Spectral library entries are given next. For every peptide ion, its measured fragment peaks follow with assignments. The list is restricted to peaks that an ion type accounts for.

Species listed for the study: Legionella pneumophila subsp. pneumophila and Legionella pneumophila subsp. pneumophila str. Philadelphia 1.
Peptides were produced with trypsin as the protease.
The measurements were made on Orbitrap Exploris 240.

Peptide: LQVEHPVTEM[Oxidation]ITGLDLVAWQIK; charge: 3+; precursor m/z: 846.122
130.086 110 "y1-NH3"
147.113 243 "y1"
159.092 149 "W immonium"
215.139 100 "int(IT)"
225.123 152 "b2-NH3"
229.118 87 "int(VE)"
242.150 843 "b2"
258.123 116 "int(AW)"
260.197 200 "y2"
272.159 89 "int(ITG)"
286.139 131 "int(GLD)"
315.145 193 "int(WQ)"
341.219 127 "b3"
366.176 101 "int(VEH)"
370.245 170 "y3-H2O"
371.230 222 "y3-NH3"
378.132 139 "int(TEM[Oxidation])"
386.182 212 "int(AWQ)"
387.186 358 "int(TGLD)"
388.254 304 "y3"
399.224 150 "int(GLDL)"
485.252 89 "int(VAWQ)"
508.262 96 "b9-H2O^2"
517.270 283 "b9^2"
574.339 640 "y4"
579.323 130 "a5"
581.782 114 "b10-H2O^2"
582.278 141 "b10-NH3^2"
590.786 765 "b10^2"
607.320 423 "b5"
645.371 999 "y5"
688.848 120 "b12-H2O^2"
697.852 305 "b12^2"
717.352 125 "b13-H2O^2"
726.362 255 "b13^2"
744.439 821 "y6"
803.440 373 "b7"
857.526 486 "y7"
904.488 141 "b8"
972.549 905 "y8"
1015.513 102 "b9-H2O"
1033.532 450 "b9"
1085.631 238 "y9"
1116.571 152 "b10-CH4SO"
1142.656 898 "y10"
1180.569 735 "b10"
1243.705 615 "y11"
1293.650 311 "b11"
1356.791 115 "y12"
1451.724 124 "b13"
Confidence in the match: 99%